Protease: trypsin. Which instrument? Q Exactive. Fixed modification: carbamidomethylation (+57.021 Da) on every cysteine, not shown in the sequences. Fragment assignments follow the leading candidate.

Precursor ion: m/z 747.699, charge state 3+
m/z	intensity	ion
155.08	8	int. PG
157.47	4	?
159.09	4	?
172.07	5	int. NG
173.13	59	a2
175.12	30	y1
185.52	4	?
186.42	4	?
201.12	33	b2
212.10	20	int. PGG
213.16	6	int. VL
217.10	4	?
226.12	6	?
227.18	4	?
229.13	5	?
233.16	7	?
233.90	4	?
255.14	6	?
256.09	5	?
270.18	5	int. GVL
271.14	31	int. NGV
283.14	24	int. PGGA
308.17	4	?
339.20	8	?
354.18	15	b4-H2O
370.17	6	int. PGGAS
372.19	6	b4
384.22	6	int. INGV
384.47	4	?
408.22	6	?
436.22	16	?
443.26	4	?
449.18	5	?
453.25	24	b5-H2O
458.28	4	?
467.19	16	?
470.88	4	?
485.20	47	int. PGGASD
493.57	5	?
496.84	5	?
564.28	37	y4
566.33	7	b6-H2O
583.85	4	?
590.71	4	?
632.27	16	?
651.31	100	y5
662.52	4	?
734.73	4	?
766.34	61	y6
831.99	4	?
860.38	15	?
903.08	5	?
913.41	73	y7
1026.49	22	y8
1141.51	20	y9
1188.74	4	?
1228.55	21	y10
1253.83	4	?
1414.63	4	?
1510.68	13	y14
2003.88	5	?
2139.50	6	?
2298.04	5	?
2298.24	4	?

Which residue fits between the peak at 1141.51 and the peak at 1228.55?
The interval measures 87.04 and matches serine (S), residue mass 87.03.

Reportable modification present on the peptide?
Nope.

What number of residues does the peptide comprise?
Peptide length = 21 residues.

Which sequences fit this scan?
SINGVLFPGGASDLFDSPYER, secure